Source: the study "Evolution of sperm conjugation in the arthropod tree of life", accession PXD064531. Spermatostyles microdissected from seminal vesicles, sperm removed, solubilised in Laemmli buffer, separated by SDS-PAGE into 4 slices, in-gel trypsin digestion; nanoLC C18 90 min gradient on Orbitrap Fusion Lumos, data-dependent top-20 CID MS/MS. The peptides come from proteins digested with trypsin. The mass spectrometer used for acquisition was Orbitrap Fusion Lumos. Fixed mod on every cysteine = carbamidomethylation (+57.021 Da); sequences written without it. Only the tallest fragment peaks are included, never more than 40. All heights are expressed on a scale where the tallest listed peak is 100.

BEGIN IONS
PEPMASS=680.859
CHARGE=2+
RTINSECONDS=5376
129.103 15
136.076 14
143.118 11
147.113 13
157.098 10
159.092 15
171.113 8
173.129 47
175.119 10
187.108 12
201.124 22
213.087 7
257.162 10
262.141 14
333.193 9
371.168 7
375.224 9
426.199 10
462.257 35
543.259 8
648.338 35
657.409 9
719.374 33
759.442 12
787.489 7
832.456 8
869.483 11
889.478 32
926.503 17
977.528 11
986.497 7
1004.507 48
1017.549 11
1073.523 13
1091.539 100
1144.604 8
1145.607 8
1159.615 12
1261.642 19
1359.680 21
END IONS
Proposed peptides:
1) VGISN(deam)GLAWSLDK - almost certain, 99%
PTMs: deamidation on N5
Calculated monoisotopic mass: 1359.7034 Da
Matched intensity: 70%
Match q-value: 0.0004
Neutral mass: 1359.703 Da
Residues whose order the peaks leave open: none
Marked peaks: 147.113 = y1; 262.141 = y2; 375.224 = y3; 462.257 = y4; 648.338 = y5; 719.374 = y6; 832.456 = y7; 889.478 = y8; 1004.507 = y9; 1091.539 = y10; 1261.642 = y12; 157.098 = b2; 986.497 = b10; 1073.523 = y10-H2O; 129.103 = a2; 143.118 = internal GI-CO; 171.113 = internal GI; 173.129 = internal IS-CO; 201.124 = internal IS; 159.092 = immonium W